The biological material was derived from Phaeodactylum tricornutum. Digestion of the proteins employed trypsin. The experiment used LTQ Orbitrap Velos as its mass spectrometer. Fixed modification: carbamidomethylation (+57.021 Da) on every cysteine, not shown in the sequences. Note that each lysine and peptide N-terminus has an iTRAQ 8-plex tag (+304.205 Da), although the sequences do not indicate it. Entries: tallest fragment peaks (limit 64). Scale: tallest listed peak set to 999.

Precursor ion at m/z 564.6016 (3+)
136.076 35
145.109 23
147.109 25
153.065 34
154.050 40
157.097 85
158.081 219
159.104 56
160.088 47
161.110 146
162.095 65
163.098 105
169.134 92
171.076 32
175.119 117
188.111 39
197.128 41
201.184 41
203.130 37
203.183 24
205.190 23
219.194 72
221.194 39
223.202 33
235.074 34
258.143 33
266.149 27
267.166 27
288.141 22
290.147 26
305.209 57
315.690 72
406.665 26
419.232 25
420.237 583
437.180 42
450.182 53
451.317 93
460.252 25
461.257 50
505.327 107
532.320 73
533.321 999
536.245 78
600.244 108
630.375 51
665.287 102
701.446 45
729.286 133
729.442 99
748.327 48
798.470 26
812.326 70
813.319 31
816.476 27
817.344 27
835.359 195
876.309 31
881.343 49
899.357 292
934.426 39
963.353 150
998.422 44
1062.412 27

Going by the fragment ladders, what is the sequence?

The neutral mass is 1690.783 Da for the 3+ precursor at m/z 564.6016.

The y ladder begins at 19.018 (water plus a proton) and is read from the C-terminus:
y1 175.119: +156.101 = R
y2 290.147: +115.028 = D
y3 437.180: +147.033 = M(+15.99)
y4 600.244: +163.064 = Y
y5 729.286: +129.042 = E
y7 963.353: +234.067 = a gap consistent with M(+15.99) + S
y8 1062.412: +99.059 = V
Difference between MH+ and the last y ion: 629.38 = a stretch that the mass alone does not identify

b series, N-terminal residue first, counted from a proton (1.007):
b1 420.237: +419.230 = D with the terminal +304.21
b2 533.321: +113.084 = L/I
b3 630.375: +97.054 = P
b4 729.442: +99.067 = V
b5 816.476: +87.034 = S

The complement of y 729.286 lies 147.04 from b 816.476: M(+15.99)

DLPVSM[+15.9949]EYM[+15.9949]DR matches; calculated mass 1690.785 Da. The ladders do not distinguish L from I.

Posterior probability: 99%
Ion assignments: imm. Y = 136.076 | internal PV-CO = 169.134 | y1+ = 175.119 | internal PV = 197.128 | internal SM[+15.9949] = 235.074 | y2+ = 290.147 | b1+ = 420.237 | y3+ = 437.180 | a2+ = 505.327 | b2+ = 533.321 | y4-CH4SO+ = 536.245 | y4+ = 600.244 | b3+ = 630.375 | y5-CH4SO+ = 665.287 | a4+ = 701.446 | y5+ = 729.286 | b4+ = 729.442 | b5-H2O+ = 798.470 | y6-CH4SO+ = 812.326 | b5+ = 816.476 | y7-CH4SO+ = 899.357 | y7+ = 963.353 | y8-CH4SO+ = 998.422 | y8+ = 1062.412